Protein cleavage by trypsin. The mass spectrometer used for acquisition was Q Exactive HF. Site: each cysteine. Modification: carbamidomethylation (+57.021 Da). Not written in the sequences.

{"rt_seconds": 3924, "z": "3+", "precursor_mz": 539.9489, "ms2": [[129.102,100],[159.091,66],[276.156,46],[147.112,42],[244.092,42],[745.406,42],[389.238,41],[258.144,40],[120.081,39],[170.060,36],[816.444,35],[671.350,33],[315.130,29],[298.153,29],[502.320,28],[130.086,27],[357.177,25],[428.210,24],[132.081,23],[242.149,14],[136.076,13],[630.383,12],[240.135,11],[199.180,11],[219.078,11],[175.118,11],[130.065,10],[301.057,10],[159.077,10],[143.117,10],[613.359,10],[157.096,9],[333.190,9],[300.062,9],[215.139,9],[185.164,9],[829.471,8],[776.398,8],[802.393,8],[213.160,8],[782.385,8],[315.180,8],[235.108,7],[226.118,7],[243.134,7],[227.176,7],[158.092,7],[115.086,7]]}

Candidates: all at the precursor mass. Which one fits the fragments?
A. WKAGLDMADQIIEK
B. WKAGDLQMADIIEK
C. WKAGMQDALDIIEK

A: WKAGLDMADQIIEK. b and y ions with a match: 11 for A, 7 for B and 6 for C.

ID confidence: 99%
Annotation: 129.102 y1-H2O; 130.086 y1-NH3; 147.112 y1; 158.092 b2^2; 159.091 immonium W; 199.180 II-CO internal; 215.139 IE-CO internal; 227.176 II internal; 242.149 QI internal; 243.134 IE internal; 244.092 DQ internal; 258.144 y2-H2O; 276.156 y2; 298.153 b2-NH3; 315.130 ADQ internal; 315.180 b2; 357.177 DQI internal; 389.238 y3; 428.210 b8-H2O^2; 502.320 y4; 613.359 y5-NH3; 630.383 y5; 671.350 b6; 745.406 y6; 802.393 b7; 816.444 y7